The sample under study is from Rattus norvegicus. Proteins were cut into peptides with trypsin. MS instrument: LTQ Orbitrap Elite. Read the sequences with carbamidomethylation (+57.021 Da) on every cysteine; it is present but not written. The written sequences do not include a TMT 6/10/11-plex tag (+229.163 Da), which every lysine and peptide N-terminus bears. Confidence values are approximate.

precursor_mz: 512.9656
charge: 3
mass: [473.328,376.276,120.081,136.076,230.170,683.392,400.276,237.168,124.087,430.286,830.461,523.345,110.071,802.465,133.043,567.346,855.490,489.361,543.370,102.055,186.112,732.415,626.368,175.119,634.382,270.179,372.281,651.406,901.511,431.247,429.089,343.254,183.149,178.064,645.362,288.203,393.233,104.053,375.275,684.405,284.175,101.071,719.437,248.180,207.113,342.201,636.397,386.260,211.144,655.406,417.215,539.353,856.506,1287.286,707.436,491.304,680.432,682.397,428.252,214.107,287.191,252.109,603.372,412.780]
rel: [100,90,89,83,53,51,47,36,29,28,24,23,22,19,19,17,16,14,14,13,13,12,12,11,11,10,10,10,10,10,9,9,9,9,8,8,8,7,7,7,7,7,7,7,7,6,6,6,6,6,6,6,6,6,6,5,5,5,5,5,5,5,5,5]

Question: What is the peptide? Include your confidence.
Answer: GLPEGFAYPK
Est. probability: 99%

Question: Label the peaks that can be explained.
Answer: imm. E 102.055, imm. F 120.081, imm. Y 136.076, internal-LP-CO 183.149, internal-LP 211.144, cleaved tag 230.170, y2^2+ 237.168, b1 287.191, a2 372.281, y1 376.276, b2 400.276, y2 473.328, b4 626.368, y3 636.397, b5 683.392, y4 707.436, a6 802.465, b6 830.461

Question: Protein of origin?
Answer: Sulfide:quinone oxidoreductase, mitochondrial (Sqor, A0A9K3Y7D1), residues 156 to 165 (other genes whose proteins hold it: 1).

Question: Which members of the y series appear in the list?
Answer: y1, y2, y3 and y4.

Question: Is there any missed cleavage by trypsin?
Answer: No site was missed.